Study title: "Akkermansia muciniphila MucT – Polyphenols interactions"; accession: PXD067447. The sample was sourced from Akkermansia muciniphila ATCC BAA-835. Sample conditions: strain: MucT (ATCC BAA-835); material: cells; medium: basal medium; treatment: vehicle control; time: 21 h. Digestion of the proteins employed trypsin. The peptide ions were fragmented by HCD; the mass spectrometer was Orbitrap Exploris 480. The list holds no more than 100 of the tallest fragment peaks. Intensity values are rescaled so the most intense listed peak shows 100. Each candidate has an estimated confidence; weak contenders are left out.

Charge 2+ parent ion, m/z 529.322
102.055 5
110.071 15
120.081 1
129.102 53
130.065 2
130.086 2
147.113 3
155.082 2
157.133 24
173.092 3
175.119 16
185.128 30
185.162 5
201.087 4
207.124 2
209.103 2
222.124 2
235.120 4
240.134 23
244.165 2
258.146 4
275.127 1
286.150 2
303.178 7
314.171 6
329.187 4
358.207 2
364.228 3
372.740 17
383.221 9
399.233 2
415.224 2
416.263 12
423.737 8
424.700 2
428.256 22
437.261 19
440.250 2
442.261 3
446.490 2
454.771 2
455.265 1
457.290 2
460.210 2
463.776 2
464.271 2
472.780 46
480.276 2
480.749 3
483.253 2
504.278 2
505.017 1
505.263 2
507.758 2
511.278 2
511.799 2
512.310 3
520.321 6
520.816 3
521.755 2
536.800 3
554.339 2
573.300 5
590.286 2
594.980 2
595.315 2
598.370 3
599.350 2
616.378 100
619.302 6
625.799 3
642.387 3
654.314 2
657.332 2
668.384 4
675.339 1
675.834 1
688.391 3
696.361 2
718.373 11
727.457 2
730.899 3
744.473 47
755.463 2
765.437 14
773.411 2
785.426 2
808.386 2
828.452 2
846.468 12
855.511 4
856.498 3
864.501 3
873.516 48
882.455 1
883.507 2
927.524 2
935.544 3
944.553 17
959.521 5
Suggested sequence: LAEKSLLQR (0.99)
Formula: C46H84N14O14
Monoisotopic mass: 1056.6291 Da
Taxon: Akkermansia muciniphila
Assignments: immonium E = 102.055; a2 = 157.133; internal AE-CO = 173.092; y1 = 175.119; b2 = 185.128; internal AE = 201.087; internal EK-H2O = 240.134; internal EK = 258.146; y2-NH3 = 286.150; y2 = 303.178; b3 = 314.171; y6-NH3(2+) = 364.228; y6(2+) = 372.740; y3-NH3 = 399.233; y3 = 416.263; y7-H2O(2+) = 428.256; y7(2+) = 437.261; b4 = 442.261; y8-H2O(2+) = 463.776; y8-NH3(2+) = 464.271; y8(2+) = 472.780; precursor-H2O(2+) = 520.321; y5-H2O = 598.370; y5-NH3 = 599.350; y5 = 616.378; b6 = 642.387; y6 = 744.473; b7 = 755.463; y7-H2O = 855.511; y7 = 873.516; y8-NH3 = 927.524; y8 = 944.553